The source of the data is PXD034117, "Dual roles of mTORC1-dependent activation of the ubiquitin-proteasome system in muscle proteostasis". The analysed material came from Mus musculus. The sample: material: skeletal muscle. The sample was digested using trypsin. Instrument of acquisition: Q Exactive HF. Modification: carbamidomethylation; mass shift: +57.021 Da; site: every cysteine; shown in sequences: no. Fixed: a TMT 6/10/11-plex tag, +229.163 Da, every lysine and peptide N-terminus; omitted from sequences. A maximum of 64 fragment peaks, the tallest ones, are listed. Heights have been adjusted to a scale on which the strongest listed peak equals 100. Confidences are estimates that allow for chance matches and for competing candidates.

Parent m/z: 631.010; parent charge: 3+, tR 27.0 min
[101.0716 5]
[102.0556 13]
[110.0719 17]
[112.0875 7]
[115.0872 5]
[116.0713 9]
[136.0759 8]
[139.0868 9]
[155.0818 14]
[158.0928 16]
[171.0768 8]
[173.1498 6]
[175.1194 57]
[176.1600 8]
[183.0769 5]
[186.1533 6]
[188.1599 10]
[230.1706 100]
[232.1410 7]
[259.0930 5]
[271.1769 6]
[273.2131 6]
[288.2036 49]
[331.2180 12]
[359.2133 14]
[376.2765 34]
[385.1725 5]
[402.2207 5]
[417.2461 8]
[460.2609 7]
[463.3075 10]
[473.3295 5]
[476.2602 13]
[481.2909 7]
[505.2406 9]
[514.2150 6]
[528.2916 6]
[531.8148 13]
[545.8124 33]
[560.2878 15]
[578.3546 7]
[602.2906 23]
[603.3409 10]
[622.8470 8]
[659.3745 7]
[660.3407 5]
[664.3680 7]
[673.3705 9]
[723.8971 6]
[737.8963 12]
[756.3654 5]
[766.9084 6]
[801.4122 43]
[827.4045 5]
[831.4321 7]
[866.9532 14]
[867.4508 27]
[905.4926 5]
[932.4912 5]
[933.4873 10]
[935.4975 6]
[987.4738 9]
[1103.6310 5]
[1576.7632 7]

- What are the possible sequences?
  ETSKGEPGTEEIR
Est. probability: 0.90

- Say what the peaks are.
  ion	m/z
y1	175.12
y2	288.20
y3	417.25
y7	801.41
y9	987.47
y12++	766.91
b1	359.21
b2	460.26
b5++	481.29
b6++	545.81
b8++	622.85
b9++	673.37
b10++	737.90
y1-NH3	158.09
y2-NH3	271.18
b9-H2O++	664.37
a1	331.22
internal EPGT	385.17
internal PGTEE	514.22
immonium E	102.06
immonium R-NH3	112.09
whole tag	230.17

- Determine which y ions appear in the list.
  y1, y2, y3, y7, y9 and y12.